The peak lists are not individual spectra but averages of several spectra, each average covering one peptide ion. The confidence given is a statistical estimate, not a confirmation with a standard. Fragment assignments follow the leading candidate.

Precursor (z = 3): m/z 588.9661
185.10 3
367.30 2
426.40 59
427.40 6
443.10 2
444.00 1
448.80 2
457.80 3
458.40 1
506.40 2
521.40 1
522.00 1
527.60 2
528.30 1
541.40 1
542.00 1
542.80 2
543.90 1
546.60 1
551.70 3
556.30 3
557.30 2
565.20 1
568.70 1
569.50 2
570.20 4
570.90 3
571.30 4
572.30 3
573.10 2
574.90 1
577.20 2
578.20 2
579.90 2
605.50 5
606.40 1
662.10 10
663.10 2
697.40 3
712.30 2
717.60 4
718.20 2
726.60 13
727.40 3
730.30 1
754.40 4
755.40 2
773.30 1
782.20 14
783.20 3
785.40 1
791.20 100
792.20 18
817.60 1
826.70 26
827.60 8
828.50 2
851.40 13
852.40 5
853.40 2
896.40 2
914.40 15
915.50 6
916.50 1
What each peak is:
185.10: b2
426.40: y8²⁺
443.10: b4
448.80: b8-H2O²⁺
457.80: b8²⁺
556.30: b5
605.50: y11²⁺
662.10: y12²⁺
697.40: y6
726.60: y13²⁺
754.40: y7
755.40: y7 M+1
782.20: y14-H2O²⁺ or y14-NH3²⁺
791.20: y14²⁺
826.70: y15²⁺
851.40: y8
852.40: y8 M+1
914.40: b8
915.50: b8 M+1
Likeliest peptide: IAEELKTEPGGC[+57.0215]IGYK
Confidence: very strong, 99%
Chemical formula: C77H125N19O26S
Theoretical neutral mass: 1763.8764 Da
Matched intensity: 72%
Bond coverage: 8 of 15
Source protein: ATP-dependent RNA helicase HrpA (hrpA, P43329)
Taxon: Escherichia coli
Order not fixed by the main ion series: K6-E8, G11-K16

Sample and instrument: The sample was prepared from Escherichia coli. Fragmentation technique: CID. Fragment masses are of low resolution, good to about 0.5 m/z.